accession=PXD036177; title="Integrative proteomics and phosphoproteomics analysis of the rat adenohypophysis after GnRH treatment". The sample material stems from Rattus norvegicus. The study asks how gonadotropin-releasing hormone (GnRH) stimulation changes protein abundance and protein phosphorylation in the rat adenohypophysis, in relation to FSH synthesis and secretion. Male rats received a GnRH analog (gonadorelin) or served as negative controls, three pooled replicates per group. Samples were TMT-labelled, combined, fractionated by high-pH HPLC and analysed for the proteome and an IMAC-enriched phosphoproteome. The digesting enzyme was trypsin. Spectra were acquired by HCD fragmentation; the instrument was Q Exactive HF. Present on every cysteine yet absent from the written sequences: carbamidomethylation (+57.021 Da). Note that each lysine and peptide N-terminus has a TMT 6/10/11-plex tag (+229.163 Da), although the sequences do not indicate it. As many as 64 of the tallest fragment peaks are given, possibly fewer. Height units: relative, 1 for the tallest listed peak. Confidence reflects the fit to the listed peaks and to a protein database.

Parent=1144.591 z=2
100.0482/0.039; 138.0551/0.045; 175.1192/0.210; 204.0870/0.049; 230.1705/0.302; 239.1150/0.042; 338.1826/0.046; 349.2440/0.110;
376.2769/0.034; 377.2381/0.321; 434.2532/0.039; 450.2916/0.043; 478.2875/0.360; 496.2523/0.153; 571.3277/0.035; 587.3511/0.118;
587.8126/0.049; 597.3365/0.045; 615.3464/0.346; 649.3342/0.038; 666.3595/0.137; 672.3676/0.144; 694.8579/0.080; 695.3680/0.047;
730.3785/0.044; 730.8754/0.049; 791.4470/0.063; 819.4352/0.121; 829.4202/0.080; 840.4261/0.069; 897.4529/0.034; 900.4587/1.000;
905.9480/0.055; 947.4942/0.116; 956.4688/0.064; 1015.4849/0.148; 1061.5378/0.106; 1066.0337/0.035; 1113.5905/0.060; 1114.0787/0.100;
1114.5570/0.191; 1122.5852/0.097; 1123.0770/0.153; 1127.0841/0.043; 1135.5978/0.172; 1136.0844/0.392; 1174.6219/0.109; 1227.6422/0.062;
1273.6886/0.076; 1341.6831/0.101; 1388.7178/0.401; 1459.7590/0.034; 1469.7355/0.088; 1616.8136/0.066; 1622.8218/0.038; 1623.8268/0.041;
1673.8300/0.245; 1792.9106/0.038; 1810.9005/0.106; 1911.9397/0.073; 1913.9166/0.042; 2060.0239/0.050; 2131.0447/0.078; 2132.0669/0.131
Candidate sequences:
* FTHGFQNIVDAYGIGTYR (99%)
Theoretical neutral mass: 2287.1589 Da | Matched intensity: 82% | Bonds covered: 16 of 17 | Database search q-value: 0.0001 | Species: Rattus norvegicus | Observed mass: 2287.167 Da | Order not fixed by the main ion series: G15-T16
Annotation:
mz,ion
175.1192,y1
338.1826,y2
496.2523,y4
666.3595,y6
829.4202,y7
900.4587,y8
1015.4849,y9
1114.5570,y10
1227.6422,y11
1341.6831,y12
1469.7355,y13
1616.8136,y14
1673.8300,y15
1810.9005,y16
905.9480,y16^2
1911.9397,y17
956.4688,y17^2
377.2381,b1
478.2875,b2
615.3464,b3
672.3676,b4
819.4352,b5
947.4942,b6
1061.5378,b7
1174.6219,b8
1273.6886,b9
1388.7178,b10
694.8579,b10^2
1459.7590,b11
730.3785,b11^2
1622.8218,b12
840.4261,b13^2
1792.9106,b14
649.3342,y6-NH3
597.3365,b3-H2O
349.2440,a1
450.2916,a2
587.3511,a3
1136.0844,p-NH3^2
239.1150,internal-TH
230.1705,whole tag
730.8754,b11^2+i
1623.8268,b12+i